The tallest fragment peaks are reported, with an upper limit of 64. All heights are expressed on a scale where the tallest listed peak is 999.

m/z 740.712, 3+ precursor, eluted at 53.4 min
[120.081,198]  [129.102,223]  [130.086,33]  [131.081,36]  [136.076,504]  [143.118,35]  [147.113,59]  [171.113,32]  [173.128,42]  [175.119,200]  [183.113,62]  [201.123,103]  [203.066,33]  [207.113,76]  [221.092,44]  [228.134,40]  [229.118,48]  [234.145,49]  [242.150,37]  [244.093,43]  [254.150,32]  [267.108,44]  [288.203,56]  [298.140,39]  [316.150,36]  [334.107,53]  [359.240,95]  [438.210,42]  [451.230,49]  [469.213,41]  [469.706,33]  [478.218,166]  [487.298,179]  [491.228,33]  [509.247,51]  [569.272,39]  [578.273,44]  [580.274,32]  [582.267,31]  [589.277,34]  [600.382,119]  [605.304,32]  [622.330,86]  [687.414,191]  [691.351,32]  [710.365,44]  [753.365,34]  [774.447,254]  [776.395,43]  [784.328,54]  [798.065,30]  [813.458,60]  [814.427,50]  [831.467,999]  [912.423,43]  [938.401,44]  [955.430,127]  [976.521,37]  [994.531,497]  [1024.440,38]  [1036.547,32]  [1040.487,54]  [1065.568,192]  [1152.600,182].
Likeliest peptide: [+43.0058]-KHEALMSDLSAYGSSIQALR
ID confidence: 0.99
Modifications: carbamylation on the N-terminus
Chemical formula: C94H154N28O32S
Monoisotopic mass: 2219.1005 Da
Backbone bonds with an ion: 16 of 19
Taxon: Homo sapiens
Order not shown by the fragments: K1-E3, S7-D8
Assignments:
mz,ion
136.076,imm. Y
173.128,internal LS-CO
175.119,y1
183.113,internal LS-H2O
201.123,internal LS
203.066,internal SD
221.092,internal YG
229.118,internal DL
242.150,internal IQ
267.108,internal HE
288.203,y2
298.140,internal SDL-H2O
316.150,internal SDL
334.107,internal MSD
359.240,y3
438.210,b3
451.230,internal HEAL
469.213,b8-H2O++
469.706,b8-NH3++
478.218,b8++
487.298,y4
509.247,b4
569.272,b10-H2O++
578.273,b10++
600.382,y5
605.304,b5-NH3
622.330,b5
687.414,y6
753.365,b6
774.447,y7
813.458,y8-H2O
831.467,y8
938.401,b8-NH3
955.430,b8
976.521,y9-H2O
994.531,y9
1065.568,y10
1152.600,y11

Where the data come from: Material from Homo sapiens was analysed. Sample conditions: clinical group: histologically normal; time: fetal; material: testis; extract: basic reversed-phase peptide fractionation; method: basic reversed-phase fractionation, LTQ Orbitrap Elite; fraction: 25. Cleavage enzyme: trypsin. Tandem mass spectra were obtained by HCD.